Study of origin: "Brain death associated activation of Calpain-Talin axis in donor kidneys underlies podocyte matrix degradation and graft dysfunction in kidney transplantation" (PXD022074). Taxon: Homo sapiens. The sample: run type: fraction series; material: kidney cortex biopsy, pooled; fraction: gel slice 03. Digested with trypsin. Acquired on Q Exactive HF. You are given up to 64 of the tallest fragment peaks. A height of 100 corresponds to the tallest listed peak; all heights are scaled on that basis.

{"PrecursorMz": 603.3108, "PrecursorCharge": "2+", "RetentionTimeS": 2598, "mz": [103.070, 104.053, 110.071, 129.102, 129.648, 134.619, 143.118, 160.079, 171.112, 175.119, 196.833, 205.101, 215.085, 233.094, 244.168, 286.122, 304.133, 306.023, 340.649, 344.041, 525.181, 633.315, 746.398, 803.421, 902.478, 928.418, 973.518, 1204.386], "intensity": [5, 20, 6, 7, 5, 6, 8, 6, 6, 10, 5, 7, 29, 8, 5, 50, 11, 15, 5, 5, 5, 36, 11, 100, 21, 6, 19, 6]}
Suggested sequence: MTAVGLGQMAAR, probability 99%
Modifications: none
Molecular formula: C49H88N16O15S2
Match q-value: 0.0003
Source protein: Solute carrier family 22 member 12 (SLC22A12, Q96S37)
Position in protein: 466-477
Taxon: Homo sapiens
Neutral mass: 1204.607 Da
Order not fixed by the main ion series: M1-T2, G7-A11
Explained peaks: 175.12 y1, 633.32 y6, 746.40 y7, 803.42 y8, 973.52 y10, 233.09 b2, 304.13 b3, 215.09 b2-H2O, 286.12 b3-H2O, 205.10 a2, 143.12 int AV-CO, 171.11 int AV, 104.05 M immonium